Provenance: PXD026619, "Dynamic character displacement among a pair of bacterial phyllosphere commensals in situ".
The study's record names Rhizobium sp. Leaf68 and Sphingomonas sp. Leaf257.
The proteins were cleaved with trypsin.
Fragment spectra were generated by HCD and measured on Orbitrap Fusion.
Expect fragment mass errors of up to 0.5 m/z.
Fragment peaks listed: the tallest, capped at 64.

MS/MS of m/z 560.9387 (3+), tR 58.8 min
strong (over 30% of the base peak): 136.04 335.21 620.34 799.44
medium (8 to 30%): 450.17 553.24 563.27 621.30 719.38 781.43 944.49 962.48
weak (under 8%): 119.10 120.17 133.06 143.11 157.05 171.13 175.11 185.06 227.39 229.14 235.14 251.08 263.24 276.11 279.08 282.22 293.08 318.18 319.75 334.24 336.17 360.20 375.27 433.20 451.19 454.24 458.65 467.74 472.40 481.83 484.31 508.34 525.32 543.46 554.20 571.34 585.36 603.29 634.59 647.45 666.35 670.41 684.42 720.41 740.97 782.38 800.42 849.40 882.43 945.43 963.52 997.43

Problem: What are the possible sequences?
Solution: EADRVIDYVGLDC(cam)R
Conf.: very strong, 99%
Other possibilities: none in contention

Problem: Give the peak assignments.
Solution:
136.04 immonium Y
175.11 y1
318.18 y2-NH3
335.21 y2
360.20 y6++
450.17 y3
451.19 y3 M+1
454.24 b4-H2O
553.24 b5-H2O
563.27 y4
571.34 b5
603.29 y5-NH3
620.34 y5
621.30 y5 M+1
666.35 b6-H2O
684.42 b6
719.38 y6
720.41 y6 M+1
740.97 y12++
781.43 b7-H2O
799.44 b7
800.42 b7 M+1
882.43 y7
944.49 b8-H2O
962.48 b8
963.52 b8 M+1
997.43 y8